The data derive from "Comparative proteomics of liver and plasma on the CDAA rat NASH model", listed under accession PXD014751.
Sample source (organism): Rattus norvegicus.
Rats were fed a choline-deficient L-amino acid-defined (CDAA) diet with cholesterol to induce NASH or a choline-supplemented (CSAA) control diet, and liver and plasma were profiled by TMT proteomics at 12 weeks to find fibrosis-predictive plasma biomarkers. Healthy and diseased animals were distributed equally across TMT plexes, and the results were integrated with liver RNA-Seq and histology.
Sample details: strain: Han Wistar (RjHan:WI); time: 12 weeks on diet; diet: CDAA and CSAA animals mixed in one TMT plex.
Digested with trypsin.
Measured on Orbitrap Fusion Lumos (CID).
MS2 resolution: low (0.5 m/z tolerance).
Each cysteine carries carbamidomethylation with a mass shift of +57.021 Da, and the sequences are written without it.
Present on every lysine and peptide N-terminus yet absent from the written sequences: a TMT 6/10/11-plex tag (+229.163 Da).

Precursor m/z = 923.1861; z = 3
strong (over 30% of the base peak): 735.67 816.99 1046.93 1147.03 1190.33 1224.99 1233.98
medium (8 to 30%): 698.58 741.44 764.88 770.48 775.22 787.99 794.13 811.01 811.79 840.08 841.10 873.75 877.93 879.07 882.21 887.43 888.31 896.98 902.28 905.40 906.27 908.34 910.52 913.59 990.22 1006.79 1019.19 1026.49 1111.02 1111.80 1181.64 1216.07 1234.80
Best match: EHILPSLSHLLPALDLLEASSPVS - 90%
Formula: C123[13C]4H208N29[15N]O38; Theoretical neutral mass: 2766.5370 Da; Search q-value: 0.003; Protein match: Haloacid dehalogenase-like hydrolase domain-containing protein 3 (Hdhd3, A6J7V3)
What each peak is: {"b11(2+)": 735.67, "b16(2+)": 990.22, "b17(2+)": 1046.93, "b18(2+)": 1111.02, "b19(2+)": 1147.03, "b20(2+)": 1190.33, "b21(2+)": 1233.98}